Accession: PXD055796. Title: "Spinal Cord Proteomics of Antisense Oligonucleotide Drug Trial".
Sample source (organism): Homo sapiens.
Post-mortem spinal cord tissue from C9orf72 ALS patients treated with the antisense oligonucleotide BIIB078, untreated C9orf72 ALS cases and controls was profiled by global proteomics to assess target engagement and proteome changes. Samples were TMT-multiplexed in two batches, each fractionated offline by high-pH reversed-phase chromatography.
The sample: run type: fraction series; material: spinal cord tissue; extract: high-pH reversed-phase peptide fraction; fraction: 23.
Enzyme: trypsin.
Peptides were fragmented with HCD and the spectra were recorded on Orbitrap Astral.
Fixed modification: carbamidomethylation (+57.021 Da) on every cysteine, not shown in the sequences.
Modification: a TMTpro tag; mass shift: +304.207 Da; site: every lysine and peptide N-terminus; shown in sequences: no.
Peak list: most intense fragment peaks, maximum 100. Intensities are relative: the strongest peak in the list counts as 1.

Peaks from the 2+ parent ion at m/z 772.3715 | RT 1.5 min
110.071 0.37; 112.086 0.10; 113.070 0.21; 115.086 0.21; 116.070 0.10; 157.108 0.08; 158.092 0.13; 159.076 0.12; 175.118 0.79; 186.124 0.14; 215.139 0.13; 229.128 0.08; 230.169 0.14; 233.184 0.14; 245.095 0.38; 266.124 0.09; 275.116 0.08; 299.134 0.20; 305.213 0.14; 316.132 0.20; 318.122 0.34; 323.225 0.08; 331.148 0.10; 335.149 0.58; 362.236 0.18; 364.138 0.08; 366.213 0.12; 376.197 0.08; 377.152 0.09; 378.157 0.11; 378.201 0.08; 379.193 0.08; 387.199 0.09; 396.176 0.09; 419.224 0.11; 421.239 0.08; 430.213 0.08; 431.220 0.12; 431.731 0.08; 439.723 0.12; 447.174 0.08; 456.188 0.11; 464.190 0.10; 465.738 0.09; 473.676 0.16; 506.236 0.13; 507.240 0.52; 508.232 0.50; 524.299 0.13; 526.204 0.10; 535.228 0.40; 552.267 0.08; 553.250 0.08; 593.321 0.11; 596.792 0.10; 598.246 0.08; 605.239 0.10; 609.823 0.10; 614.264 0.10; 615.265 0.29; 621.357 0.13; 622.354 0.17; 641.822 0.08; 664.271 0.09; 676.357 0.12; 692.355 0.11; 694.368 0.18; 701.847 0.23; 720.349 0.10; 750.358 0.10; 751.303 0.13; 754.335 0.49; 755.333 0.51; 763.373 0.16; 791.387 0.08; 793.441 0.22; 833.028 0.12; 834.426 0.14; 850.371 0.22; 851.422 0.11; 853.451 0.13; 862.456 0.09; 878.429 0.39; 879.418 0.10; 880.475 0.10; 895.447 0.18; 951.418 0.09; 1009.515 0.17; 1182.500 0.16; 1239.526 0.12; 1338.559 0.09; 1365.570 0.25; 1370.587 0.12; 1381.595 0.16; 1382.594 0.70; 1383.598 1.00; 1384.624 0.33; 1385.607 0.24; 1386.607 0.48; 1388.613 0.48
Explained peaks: 112.086 = imm(R-NH3), 157.108 = y1-H2O, 158.092 = y1-NH3, 175.118 = y1, 305.213 = intact tag, 318.122 = y2-NH3, 335.149 = y2, 362.236 = b1, 464.190 = y3, 535.228 = y4, 593.321 = b4, 664.271 = y5, 676.357 = b5-H2O, 694.368 = b5, 751.303 = y6, 793.441 = b6, 850.371 = y7, 862.456 = b7-H2O, 880.475 = b7, 951.418 = y8, 1009.515 = b8, 1182.500 = y11
Shortlist: {"GSGSTVSEAECR": "almost certain, 99%"}
Modifications: only the fixed ones | Calculated mass: 1542.7269 Da | Share of listed intensity explained: 24% | Bond coverage: 9 of 11 | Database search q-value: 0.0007 | Measured neutral mass: 1542.728 Da | Order taken from the database: S2-S4